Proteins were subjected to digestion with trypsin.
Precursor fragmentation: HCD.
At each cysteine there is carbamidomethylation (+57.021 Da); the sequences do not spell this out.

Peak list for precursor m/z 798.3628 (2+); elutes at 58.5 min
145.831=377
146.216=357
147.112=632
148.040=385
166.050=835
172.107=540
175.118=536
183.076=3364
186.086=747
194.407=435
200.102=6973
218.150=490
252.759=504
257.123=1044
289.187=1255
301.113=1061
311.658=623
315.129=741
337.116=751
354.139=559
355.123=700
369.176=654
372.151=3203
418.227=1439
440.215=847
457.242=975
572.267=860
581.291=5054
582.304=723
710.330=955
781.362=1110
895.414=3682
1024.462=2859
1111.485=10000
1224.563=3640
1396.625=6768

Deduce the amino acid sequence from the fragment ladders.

The 2+ precursor at m/z 798.3628 corresponds to a neutral mass of 1594.711 Da.

y series, read from the C-terminus, beginning at water plus a proton (19.018):
y1 147.112: +128.094 = K
y2 218.150: +71.038 = A
y3 289.187: +71.037 = A
y4 418.227: +129.040 = E
y5 581.291: +163.064 = Y
y6 710.330: +129.039 = E
y7 781.362: +71.032 = A
y8 895.414: +114.052 = N
y9 1024.462: +129.048 = E
y10 1111.485: +87.023 = S
y11 1224.563: +113.078 = L/I
y13 1396.625: +172.062 = a gap (could be D + G, in either order)
Intact peptide (MH+) less the final y ion: 199.09 = a gap (could be A + Q, in either order)

b ions in order from the N-terminus, measured from a proton (1.007):
b2 200.102: +199.095 = a gap (could be A + Q, in either order)
b3 257.123: +57.021 = G
b4 372.151: +115.028 = D
b6 572.267: +200.116 = a gap (could be L/I + S, or T + V, in either order)

The steps fix [gap 199.095]GDLSENAEYEAAK, where a mass stands for residues that they leave open. I and L are not distinguished.

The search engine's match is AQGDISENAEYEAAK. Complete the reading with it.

Gap 199.095 -> AQ (199.096)
Peptide mass: 1594.711 Da (calculated).

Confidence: very strong, 99%
What each peak is: 147.112: y1+ +K | 218.150: y2+ +A | 289.187: y3+ +A | 418.227: y4+ +E | 581.291: y5+ +Y | 710.330: y6+ +E | 781.362: y7+ +A | 895.414: y8+ +N | 1024.462: y9+ +E | 1111.485: y10+ +S | 1224.563: y11+ +I | 1396.625: y13+ +GD | 200.102: b2+ +AQ | 257.123: b3+ +G | 372.151: b4+ +D | 572.267: b6+ +IS | 183.076: b2-NH3+ | 354.139: b4-H2O+ | 355.123: b4-NH3+ | 172.107: a2+ | 186.086: internal QG | 301.113: internal QGD | 315.129: internal ENA